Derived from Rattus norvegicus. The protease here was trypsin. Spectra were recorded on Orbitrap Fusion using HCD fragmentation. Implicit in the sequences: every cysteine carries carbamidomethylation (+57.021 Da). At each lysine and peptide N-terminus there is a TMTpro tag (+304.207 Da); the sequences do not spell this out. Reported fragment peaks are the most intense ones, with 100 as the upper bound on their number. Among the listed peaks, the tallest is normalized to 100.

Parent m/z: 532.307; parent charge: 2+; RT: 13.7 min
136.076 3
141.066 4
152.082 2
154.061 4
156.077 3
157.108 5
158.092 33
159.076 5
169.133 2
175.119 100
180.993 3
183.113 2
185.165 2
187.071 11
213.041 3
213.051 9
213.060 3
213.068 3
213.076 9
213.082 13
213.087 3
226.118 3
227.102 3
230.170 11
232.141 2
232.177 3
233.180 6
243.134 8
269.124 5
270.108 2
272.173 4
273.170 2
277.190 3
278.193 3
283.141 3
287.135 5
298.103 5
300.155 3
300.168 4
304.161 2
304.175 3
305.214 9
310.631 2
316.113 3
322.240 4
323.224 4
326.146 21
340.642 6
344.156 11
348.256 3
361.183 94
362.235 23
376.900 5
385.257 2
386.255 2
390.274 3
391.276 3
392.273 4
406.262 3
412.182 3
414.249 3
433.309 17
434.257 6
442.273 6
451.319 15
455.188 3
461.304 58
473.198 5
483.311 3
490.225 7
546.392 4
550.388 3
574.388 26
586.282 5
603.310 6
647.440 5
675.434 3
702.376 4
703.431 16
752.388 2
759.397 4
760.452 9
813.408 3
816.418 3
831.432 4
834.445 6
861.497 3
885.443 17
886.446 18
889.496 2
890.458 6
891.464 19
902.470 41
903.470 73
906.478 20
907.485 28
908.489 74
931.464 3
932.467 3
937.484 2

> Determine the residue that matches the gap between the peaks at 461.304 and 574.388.
With a residue mass of 113.084, leucine or isoleucine (L/I) matches the gap of 113.084.

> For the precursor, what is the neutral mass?
In daltons, 1062.599, from (m/z − 1.00728) × 2.

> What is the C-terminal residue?
R = arginine.

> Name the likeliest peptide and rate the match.
GVIEGER (95%)

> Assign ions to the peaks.
175.12  y1
304.16  y2
361.18  y3
490.23  y4
603.31  y5
702.38  y6
362.24  b1
461.30  b2
574.39  b3
703.43  b4
760.45  b5
889.50  b6
157.11  y1-H2O
158.09  y1-NH3
287.14  y2-NH3
344.16  y3-NH3
473.20  y4-NH3
586.28  y5-NH3
433.31  a2
546.39  a3
675.43  a4
861.50  a6
159.08  int. EG-CO
187.07  int. EG
243.13  int. IE
298.10  int. EGE-H2O
300.16  int. IEG
316.11  int. EGE
305.21  tag ion

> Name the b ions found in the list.
b1, b2, b3, b4, b5 and b6.

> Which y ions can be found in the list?
y1, y2, y3, y4, y5 and y6.

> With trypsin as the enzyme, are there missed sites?
Zero missed sites.